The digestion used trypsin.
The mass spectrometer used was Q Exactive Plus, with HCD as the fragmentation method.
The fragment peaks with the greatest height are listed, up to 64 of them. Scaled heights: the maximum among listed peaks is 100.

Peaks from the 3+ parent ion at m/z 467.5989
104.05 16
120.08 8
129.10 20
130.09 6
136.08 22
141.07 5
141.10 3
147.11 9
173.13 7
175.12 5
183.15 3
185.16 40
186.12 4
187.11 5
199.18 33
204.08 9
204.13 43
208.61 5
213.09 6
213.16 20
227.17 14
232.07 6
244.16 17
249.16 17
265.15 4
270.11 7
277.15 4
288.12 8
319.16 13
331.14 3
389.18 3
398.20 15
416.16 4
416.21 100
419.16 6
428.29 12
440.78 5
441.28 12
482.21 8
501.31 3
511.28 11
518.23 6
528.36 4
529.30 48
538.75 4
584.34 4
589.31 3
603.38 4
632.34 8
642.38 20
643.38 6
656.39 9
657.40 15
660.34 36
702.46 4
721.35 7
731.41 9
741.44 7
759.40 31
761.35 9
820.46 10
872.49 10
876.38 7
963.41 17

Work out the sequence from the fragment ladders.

From precursor m/z 467.5989 and charge 3+, the neutral mass comes to 1399.775 Da.

Series: y; read from: C-terminus; start: water plus a proton (19.018):
y1 147.11: +128.09 = K
y2 204.13: +57.02 = G
y3 319.16: +115.03 = D
y4 416.21: +97.05 = P
y6 642.38: +226.17 = a mass that would fit L/I + L/I
What remains between the final y ion and the whole peptide (MH+)? 758.40 = a gap that this step does not resolve

Series: b; read from: N-terminus; start: a proton (1.007):
b(n) 529.30: +528.29 = a gap that this step does not resolve
b(n) 660.34: +131.04 = M
b(n) 759.40: +99.06 = V
b(n) 872.49: +113.09 = L/I

The complement of y 416.21 lies 113.09 from b 872.49: L/I

So far the sequence reads [528.29]MVLLPDGK, with masses in place of the unread parts. Read L as L or I.

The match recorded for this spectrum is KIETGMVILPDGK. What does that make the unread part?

The gap of 528.29 is KIETG, calculated 528.291.
The peptide's calculated mass is 1399.774 Da.

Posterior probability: 99%
Annotation:
- y1, 147.11
- y2, 204.13
- y3, 319.16
- y4, 416.21
- y4(2+), 208.61
- y6, 642.38
- b5, 529.30
- b5(2+), 265.15
- b6, 660.34
- b7, 759.40
- b8, 872.49
- y1-18, 129.10
- y1-17, 130.09
- y2-18, 186.12
- y2-17, 187.11
- y4-18, 398.20
- b5-18, 511.28
- a6, 632.34
- a7, 731.41
- VI-28 internal, 185.16
- IL-28 internal, 199.18
- PD internal, 213.09
- VI internal, 213.16
- IL internal, 227.17
- PDG internal, 270.11
- ETG internal, 288.12
- TGMV internal, 389.18
- ETGM internal, 419.16
- M immonium, 104.05